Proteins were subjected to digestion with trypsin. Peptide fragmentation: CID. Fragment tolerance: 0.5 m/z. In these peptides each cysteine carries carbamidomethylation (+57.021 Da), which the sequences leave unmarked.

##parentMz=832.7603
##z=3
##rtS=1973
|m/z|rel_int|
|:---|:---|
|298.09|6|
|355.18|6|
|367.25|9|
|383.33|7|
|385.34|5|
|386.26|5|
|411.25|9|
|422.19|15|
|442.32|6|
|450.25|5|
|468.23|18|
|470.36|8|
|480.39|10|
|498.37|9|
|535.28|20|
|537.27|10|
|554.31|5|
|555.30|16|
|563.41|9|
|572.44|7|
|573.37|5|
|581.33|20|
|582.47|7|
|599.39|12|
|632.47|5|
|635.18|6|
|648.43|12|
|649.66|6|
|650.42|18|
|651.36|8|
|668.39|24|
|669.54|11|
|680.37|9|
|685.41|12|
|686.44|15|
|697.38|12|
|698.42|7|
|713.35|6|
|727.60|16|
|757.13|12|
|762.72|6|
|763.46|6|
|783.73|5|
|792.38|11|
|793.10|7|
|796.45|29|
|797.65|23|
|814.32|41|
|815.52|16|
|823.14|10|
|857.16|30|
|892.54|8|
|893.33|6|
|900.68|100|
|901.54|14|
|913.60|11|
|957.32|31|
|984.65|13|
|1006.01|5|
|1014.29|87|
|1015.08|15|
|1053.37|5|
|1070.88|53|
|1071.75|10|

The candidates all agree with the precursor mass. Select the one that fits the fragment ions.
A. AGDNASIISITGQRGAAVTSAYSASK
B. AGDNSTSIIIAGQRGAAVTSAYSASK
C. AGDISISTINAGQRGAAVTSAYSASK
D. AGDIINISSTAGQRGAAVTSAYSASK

It is D, AGDIINISSTAGQRGAAVTSAYSASK. Looking at matched b and y ions, we get 12 for A, 13 for B, 14 for C and 19 for D.

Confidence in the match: 0.99
Peak assignments: 555.30 = y5+; 713.35 = y7+; 814.32 = y8+; 913.60 = y9+; 984.65 = y10+; 635.18 = y13++; 727.60 = y15++; 857.16 = y18++; 900.68 = y19++; 957.32 = y20++; 1014.29 = y21++; 1070.88 = y22++; 470.36 = b5+; 697.38 = b7+; 757.13 = b16++; 792.38 = b17++; 892.54 = b19++; 1053.37 = b22++; 796.45 = y8-H2O+; 680.37 = b7-NH3+; 698.42 = b7+ 13C; 815.52 = y8+ 13C